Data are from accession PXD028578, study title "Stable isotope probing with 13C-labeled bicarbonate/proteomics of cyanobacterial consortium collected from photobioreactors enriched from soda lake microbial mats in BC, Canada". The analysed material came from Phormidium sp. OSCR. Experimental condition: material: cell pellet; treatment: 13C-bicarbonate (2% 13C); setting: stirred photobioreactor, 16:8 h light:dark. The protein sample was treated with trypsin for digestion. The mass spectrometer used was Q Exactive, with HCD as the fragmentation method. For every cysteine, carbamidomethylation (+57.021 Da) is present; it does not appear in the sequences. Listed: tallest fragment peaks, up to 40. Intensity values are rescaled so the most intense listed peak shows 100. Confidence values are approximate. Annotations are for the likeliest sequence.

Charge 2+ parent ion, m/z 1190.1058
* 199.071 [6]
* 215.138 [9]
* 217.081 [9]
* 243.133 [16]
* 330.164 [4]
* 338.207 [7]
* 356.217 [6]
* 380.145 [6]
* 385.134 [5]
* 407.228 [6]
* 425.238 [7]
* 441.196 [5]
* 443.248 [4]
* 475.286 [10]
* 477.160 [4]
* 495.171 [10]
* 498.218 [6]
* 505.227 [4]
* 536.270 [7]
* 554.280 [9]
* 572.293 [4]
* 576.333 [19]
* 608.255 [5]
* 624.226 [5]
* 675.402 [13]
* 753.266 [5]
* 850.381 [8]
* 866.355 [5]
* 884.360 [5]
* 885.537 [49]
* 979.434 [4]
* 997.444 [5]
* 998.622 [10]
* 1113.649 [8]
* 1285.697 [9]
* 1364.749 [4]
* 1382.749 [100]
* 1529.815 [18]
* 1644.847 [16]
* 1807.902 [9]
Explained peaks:
199.071 → int(SE-18)
215.138 → a2
217.081 → int(SE)
243.133 → b2
330.164 → int(LSE)
338.207 → b3-18
356.217 → b3
380.145 → int(SEY)
385.134 → int(PGDD)
425.238 → b4-18
441.196 → int(DDIP)
443.248 → b4
475.286 → y5
495.171 → int(SEYD)
498.218 → int(PGDDI)
554.280 → b5-18
572.293 → b5
576.333 → y6
675.402 → y7
850.381 → b7
885.537 → y9
979.434 → b8-18
997.444 → b8
998.622 → y10
1113.649 → y11
1285.697 → y13
1364.749 → y14-18
1382.749 → y14
1529.815 → y15
1644.847 → y16
1807.902 → y17
Possible peptides:
#1 ELLSEYDFPGDDIPIVTGSALK | high, 99%
Calculated mass: 2378.1893 Da
Mass error: +3.2 ppm
Share of listed intensity explained: 90%
Observed mass: 2378.197 Da
Residues the ladder does not order: E1-L2, G10-D11, P14-I15, G18-K22